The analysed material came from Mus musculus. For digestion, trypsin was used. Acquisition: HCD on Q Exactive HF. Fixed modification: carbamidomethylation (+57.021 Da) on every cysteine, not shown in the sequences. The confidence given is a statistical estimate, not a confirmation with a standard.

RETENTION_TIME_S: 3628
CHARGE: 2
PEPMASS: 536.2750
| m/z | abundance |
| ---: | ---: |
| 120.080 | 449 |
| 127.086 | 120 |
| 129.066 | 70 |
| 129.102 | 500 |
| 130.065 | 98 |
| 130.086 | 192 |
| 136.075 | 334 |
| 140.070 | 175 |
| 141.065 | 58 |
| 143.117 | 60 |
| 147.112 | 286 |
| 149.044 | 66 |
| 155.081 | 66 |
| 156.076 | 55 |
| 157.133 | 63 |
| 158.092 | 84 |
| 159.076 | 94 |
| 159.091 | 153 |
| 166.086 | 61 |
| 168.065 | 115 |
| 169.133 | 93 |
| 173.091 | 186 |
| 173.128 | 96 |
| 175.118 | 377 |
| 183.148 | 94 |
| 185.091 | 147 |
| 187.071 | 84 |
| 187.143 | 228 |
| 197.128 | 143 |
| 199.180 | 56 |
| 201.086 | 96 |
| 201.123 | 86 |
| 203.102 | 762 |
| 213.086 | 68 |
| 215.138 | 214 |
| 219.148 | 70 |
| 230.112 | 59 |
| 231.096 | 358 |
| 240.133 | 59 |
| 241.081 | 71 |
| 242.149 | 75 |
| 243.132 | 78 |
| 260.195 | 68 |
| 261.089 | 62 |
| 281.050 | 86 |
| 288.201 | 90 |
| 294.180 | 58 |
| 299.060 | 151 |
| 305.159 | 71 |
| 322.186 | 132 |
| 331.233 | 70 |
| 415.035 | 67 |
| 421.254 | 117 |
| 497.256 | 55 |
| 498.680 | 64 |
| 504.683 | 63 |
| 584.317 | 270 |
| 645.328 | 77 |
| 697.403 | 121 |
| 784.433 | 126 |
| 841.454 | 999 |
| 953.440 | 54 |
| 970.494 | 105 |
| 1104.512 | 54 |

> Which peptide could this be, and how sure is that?
* TEGSLYVFR, probability 0.99

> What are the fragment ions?
y7 (841.454), a2 (203.102), immonium F (120.080), y1 (175.118), b2 (231.096), immonium Y (136.075), y4 (584.317), y2 (322.186), y6 (784.433), y5 (697.403), y3 (421.254), y8 (970.494), int(SL-28) (173.128), int(EG-28) (159.076), int(SL) (201.123), y1-17 (158.092), int(EG) (187.071), y2-17 (305.159), b2-18 (213.086)

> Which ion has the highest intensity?
The identity of the m/z 841.454 peak is y7: the last 7 residues (GSLYVFR), charge 1+.

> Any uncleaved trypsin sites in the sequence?
None.